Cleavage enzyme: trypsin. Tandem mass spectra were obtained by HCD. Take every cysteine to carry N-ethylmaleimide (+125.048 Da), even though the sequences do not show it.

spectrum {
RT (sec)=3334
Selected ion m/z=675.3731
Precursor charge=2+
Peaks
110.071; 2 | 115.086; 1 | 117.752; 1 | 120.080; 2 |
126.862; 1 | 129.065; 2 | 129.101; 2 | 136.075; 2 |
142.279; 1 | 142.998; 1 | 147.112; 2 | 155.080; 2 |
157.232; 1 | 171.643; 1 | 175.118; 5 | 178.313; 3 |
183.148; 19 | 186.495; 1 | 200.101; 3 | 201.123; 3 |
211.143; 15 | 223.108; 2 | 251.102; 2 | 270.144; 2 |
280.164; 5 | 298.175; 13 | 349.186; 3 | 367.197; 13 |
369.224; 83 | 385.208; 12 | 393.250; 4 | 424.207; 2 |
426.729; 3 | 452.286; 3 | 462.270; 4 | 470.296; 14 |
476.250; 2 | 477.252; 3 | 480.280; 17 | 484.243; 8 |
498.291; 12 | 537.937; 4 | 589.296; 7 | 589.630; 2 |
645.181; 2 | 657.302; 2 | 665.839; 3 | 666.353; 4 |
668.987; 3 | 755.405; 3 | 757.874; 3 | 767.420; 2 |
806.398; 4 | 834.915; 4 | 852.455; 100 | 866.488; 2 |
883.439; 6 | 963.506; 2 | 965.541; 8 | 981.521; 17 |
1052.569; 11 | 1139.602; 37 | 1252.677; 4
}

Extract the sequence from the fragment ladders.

Precursor: m/z 675.3731; charge: 2+; neutral mass: 1348.732 Da.

y series, reading in from the C-terminus, initial value water plus a proton (19.018):
y1 175.118: +156.100 = R
y3 369.224: +194.106 = a gap consistent with P + P
y4 484.243: +115.019 = D
y? 755.405: +271.162 = a gap (residues unknown)
y? 852.455: +97.050 = P
y? 965.541: +113.086 = L/I
y? 1052.569: +87.028 = S
y? 1139.602: +87.033 = S
y? 1252.677: +113.075 = L/I
From the last y ion to the intact peptide (MH+): 97.06 = P

Here is the b series, read from the N-terminus and starting from a proton (1.007):
b2 211.143: +210.136 = a gap that may be L/I + P (this step gives no order)
b3 298.175: +87.032 = S
b4 385.208: +87.033 = S
b5 498.291: +113.083 = L/I
b? 767.420: +269.129 = a gap (residues unknown)
b? 866.488: +99.068 = V
b? 981.521: +115.033 = D
(MH+ - H2O) less the final b ion: 350.21 = a gap (residues unknown)

The complement of y 755.405 lies 172.08 from b 767.420: a gap that may be A + T (this step gives no order)

That gives PLSSLP[172.08]VD[194.106]R; these steps do not settle the rest. L = Leu or Ile.

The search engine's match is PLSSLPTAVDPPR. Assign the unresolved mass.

172.08 Da is TA, whose residues add up to 172.085.
194.106 Da is PP, whose residues add up to 194.106.
Total: 1348.735 Da calculated, 1348.732 Da from the precursor.

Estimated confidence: confident
Ion assignments:
mz,ion
175.118,y1
183.148,a2
201.123,int LS
211.143,b2
270.144,int PTA
280.164,b3-H2O
298.175,b3
367.197,b4-H2O
369.224,y3
385.208,b4
426.729,y8^2
470.296,a5
480.280,b5-H2O
484.243,y4
498.291,b5
755.405,y7
767.420,b8
852.455,y8
866.488,b9
963.506,b10-H2O
965.541,y9
981.521,b10
1052.569,y10
1139.602,y11
1252.677,y12